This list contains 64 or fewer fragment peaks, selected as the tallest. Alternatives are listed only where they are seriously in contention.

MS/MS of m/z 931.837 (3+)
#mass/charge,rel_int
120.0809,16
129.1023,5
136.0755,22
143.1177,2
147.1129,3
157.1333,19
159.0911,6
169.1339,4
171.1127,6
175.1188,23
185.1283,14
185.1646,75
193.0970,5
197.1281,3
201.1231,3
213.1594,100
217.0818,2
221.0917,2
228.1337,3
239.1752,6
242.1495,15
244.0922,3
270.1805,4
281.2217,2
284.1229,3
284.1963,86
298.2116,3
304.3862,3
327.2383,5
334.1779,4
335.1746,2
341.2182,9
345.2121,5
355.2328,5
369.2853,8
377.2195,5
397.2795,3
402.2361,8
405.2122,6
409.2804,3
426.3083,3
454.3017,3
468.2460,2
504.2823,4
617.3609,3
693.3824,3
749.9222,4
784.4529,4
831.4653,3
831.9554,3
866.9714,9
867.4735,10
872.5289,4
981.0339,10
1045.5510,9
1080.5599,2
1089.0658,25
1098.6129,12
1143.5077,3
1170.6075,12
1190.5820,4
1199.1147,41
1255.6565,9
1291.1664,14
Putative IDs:
#1 LVALGYSEVEAYLMRPELAATVLER [0.99]
Modifications: none | Elemental formula: C126H205N31O38S | Theoretical neutral mass: 2792.4783 Da | Matched intensity: 83% | Backbone bonds with an ion: 14 of 24 | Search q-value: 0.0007 | Order not shown by the fragments: L1-V2, V9-E10, A11-Y12, M14-R15, P16-E17, L18-A20, T21-E24
Identified fragments:
213.16	b2
284.20	b3
185.16	a2
1199.11	y21++
1089.07	b20++
175.12	y1
136.08	imm Y
157.13	internal AL-CO
242.15	internal ALG
1291.17	y23++
185.13	internal AL
1170.61	y20++
1098.61	y10
867.47	y15++ isotope
981.03	y17++
1255.66	y22++
1045.55	y18++
341.22	internal VALG
866.97	y15++
369.29	a4
171.11	internal VA
405.21	internal ALGY
193.10	internal GY-CO
1190.58	y21-NH3++
872.53	y8
334.18	internal LGY
749.92	y13++
397.28	b4
426.31	a5
617.36	b6
201.12	internal TV
454.30	b5
693.38	y12++
143.12	internal VA-CO
217.08	internal SE
221.09	internal GY
1080.56	b20-NH3++

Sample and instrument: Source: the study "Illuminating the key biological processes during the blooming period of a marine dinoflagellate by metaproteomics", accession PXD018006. The sample was sourced from Prorocentrum donghaiense. Peptides were produced with trypsin as the protease. Instrument and fragmentation method: Q Exactive HF, HCD.